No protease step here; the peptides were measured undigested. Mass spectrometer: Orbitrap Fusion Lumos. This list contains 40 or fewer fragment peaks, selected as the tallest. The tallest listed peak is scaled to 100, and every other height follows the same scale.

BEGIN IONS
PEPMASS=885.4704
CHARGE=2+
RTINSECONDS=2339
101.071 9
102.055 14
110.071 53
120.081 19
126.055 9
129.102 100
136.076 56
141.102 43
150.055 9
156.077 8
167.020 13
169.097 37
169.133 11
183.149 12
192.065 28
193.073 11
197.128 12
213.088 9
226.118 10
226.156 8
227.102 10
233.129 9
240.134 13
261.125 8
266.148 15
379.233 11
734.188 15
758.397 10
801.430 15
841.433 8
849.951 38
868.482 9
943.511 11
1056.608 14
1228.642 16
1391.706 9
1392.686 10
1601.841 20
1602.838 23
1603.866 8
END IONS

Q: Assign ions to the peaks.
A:
758.397 → y6
943.511 → y8 +GK
1228.642 → y11 +GDL
1391.706 → y12 +Y
1601.841 → y14 +PL
801.430 → y14²⁺
849.951 → y15²⁺ +P
169.097 → b2 +AP
266.148 → b3 +P
379.233 → b4 +L
868.482 → y7-H2O
841.433 → y15-NH3²⁺
141.102 → a2
110.071 → Imm-H
120.081 → Imm-F
136.076 → Imm-Y
1602.838 → y14 iso1

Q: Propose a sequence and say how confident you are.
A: APPLYGDLGKHARDLF
Conf.: 99%

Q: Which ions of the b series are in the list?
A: b2, b3 and b4.

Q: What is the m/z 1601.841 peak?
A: Identity of m/z 1601.841: y14 - the last 14 residues (PLYGDLGKHARDLF), charge 1+.

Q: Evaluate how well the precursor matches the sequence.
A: Referenced to the computed m/z of 885.4703, the error is +0.1 ppm.

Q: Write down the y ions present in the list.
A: y6, y8, y11, y12, y14 and y15.